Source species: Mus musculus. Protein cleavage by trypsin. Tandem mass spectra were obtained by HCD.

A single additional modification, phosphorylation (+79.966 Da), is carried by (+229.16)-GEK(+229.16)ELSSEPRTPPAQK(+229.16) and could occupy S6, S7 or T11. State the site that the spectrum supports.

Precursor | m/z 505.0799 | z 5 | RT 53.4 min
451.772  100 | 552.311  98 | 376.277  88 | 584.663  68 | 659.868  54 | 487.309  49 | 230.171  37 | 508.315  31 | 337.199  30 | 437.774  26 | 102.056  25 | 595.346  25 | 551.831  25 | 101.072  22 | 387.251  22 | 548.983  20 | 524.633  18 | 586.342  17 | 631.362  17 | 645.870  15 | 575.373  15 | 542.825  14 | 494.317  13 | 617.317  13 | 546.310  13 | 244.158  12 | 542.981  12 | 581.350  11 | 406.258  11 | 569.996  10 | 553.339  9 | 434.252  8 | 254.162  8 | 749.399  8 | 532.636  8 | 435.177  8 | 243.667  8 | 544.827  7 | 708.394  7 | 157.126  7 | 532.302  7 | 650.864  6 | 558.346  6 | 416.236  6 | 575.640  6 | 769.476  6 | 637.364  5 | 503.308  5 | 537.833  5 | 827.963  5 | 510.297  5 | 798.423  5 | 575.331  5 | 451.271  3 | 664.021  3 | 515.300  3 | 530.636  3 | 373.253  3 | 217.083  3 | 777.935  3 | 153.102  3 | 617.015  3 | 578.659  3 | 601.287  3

The modification lies on T11, hence (+229.16)-GEK(+229.16)ELSSEPRT(+79.97)PPAQK(+229.16). b(10)^3+ at 524.633, b(7)^2+ at 595.346 and b(8)^2+ at 659.868 will fit T11 but will not fit S7. Looking at b(6)^2+ at 551.831, b(7)^2+ at 595.346 and b(8)^2+ at 659.868, the match is with T11, not with S6.

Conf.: fairly high
Labelled peaks:
| m/z | ion |
|---|---|
| 101.072 | immonium Q |
| 102.056 | immonium E |
| 217.083 | internal SE |
| 230.171 | cleaved tag |
| 244.158 | y(2)-17^2+ |
| 254.162 | internal PR |
| 376.277 | y(1) |
| 387.251 | b(3)^2+ |
| 416.236 | b(2) |
| 435.177 | internal PRT(+79.97) |
| 451.772 | b(4)^2+ |
| 487.309 | y(2)-17 |
| 508.315 | b(5)^2+ |
| 524.633 | b(10)^3+ |
| 542.825 | b(6)-18^2+ |
| 551.831 | b(6)^2+ |
| 553.339 | y(8)-98^2+ |
| 558.346 | y(3)-17 |
| 575.373 | y(3) |
| 586.342 | b(7)-18^2+ |
| 595.346 | b(7)^2+ |
| 617.317 | b(12)^3+ |
| 650.864 | b(8)-18^2+ |
| 659.868 | b(8)^2+ |
| 708.394 | b(9)^2+ |
| 769.476 | y(5) |
| 777.935 | b(10)-17^2+ |
| 827.963 | b(11)-98^2+ |